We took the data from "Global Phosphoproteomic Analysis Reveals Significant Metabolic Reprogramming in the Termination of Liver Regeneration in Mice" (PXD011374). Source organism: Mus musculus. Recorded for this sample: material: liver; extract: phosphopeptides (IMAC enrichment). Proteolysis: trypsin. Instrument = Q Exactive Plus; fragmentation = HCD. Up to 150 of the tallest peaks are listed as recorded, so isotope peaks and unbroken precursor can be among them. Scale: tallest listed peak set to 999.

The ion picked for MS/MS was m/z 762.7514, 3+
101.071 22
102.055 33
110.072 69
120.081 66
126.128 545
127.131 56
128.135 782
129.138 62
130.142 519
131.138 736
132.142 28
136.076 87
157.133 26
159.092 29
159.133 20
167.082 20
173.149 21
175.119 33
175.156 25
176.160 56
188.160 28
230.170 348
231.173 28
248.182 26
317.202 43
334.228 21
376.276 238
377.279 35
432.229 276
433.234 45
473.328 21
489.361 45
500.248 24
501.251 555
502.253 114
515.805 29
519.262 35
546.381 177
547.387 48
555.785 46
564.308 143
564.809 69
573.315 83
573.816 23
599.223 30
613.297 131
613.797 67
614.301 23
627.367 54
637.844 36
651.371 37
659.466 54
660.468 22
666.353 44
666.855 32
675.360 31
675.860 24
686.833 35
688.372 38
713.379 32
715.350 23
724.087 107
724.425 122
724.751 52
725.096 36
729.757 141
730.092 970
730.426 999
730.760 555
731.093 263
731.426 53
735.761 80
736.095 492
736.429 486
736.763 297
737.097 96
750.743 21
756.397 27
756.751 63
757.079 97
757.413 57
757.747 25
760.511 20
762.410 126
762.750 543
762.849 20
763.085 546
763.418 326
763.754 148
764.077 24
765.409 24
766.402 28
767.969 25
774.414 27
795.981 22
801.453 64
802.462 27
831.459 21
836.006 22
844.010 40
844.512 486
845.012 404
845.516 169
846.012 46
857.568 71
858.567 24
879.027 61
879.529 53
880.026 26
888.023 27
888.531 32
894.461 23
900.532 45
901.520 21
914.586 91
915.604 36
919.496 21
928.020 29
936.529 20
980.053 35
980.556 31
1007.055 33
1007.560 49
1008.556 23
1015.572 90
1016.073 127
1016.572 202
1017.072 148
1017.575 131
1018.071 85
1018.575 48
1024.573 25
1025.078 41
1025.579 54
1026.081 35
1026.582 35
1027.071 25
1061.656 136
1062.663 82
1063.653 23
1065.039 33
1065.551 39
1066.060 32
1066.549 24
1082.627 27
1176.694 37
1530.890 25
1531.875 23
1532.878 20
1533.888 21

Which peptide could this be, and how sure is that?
{"[TMT6plex]-SDS[Phospho]PGK[TMT6plex]DFGPTLGLK[TMT6plex]": "99%"}

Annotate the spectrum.
376.276  y1
489.361  y2
546.381  y3
659.466  y4
760.511  y5
857.568  y6
914.586  y7
1061.656  y8
1176.694  y9
795.981  y11++
844.512  y12++
928.020  y13++
317.202  b1
432.229  b2
599.223  b3
555.785  b6++
613.297  b7++
686.833  b8++
715.350  b9++
836.006  y12-NH3++
879.027  y13-H3PO4++
936.529  y14-H3PO4++
501.251  b3-H3PO4
564.308  b7-H3PO4++
637.844  b8-H3PO4++
666.353  b9-H3PO4++
765.409  b11-H3PO4++
730.092  precursor-H3PO4+++
756.751  precursor-H2O+++
757.079  precursor-NH3+++
762.750  precursor+++
627.367  int. PGK[TMT6plex]D
831.459  int. PGK[TMT6plex]DFG
120.081  immonium F
230.170  whole tag
126.128  tag reporter
127.131  tag reporter
128.135  tag reporter
129.138  tag reporter
130.142  tag reporter
131.138  tag reporter
132.142  tag reporter M+1
231.173  whole tag M+1
377.279  y1 M+1
433.234  b2 M+1
502.253  b3-H3PO4 M+1
547.387  y3 M+1
564.809  b7-H3PO4++ M+1
613.797  b7++ M+1
614.301  b7++ M+2
660.468  y4 M+1
666.855  b9-H3PO4++ M+1
730.426  precursor-H3PO4+++ M+1
730.760  precursor-H3PO4+++ M+2
731.093  precursor-H3PO4+++ M+3
757.413  precursor-NH3+++ M+1
757.747  precursor-NH3+++ M+2
763.085  precursor+++ M+1
763.418  precursor+++ M+2
763.754  precursor+++ M+3
845.012  y12++ M+1
845.516  y12++ M+2
846.012  y12++ M+3
858.567  y6 M+1
879.529  y13-H3PO4++ M+1
880.026  y13-H3PO4++ M+2
1062.663  y8 M+1

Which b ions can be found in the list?
b1, b2, b3, b6, b7, b8 and b9.

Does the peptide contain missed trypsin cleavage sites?
1 in total, after K6.

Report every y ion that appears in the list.
y1, y2, y3, y4, y5, y6, y7, y8, y9, y11, y12 and y13.

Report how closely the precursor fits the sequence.
Compared with the calculated m/z (762.7498), the error amounts to +2.0 ppm.